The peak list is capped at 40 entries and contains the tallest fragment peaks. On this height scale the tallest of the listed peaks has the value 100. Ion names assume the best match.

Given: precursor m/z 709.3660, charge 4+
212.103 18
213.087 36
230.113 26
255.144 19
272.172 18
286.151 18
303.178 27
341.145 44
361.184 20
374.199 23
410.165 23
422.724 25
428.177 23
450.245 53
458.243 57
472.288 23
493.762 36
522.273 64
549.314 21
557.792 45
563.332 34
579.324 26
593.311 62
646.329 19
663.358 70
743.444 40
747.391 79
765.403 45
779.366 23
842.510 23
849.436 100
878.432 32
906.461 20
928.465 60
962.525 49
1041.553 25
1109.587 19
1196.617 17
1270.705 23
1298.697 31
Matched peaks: y2 = 303.18 | y3 = 450.25 | y4 = 549.31 | y5 = 663.36 | y6 = 849.44 | y7 = 962.53 | y8 = 1109.59 | y9 = 1196.62 | b7 = 593.31 | b9 = 747.39 | b9++ = 374.20 | b10++ = 422.72 | b11++ = 458.24 | b12++ = 493.76 | b13++ = 522.27 | b14++ = 557.79 | b16 = 1298.70 | y2-NH3 = 286.15 | y5-NH3 = 646.33 | b21-NH3++ = 928.47 | a16 = 1270.71 | GPG internal = 212.10 | PD internal = 213.09 | PDQ internal = 341.15 | PDQS internal = 428.18
Suggested sequence: RPGPGAGPGPAAGAALPDQSFLWNVFQR [0.99]
PTMs: none
Elemental formula: C129H192N38O35
Calculated monoisotopic mass: 2833.4412 Da
Error: -2.2 ppm
Share of listed intensity explained: 72%
Protein: Programmed cell death protein 6 (PDCD6, O75340)
Protein positions: 7-34
Precursor neutral mass: 2833.435 Da
Peptide ends: one end was not made by the enzyme
Stretches of unproven order: R1-G7, P8-G9, A15-L16, P17-Q19, Q27-R28

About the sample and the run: The sample was digested using trypsin. Setup: Q Exactive, HCD.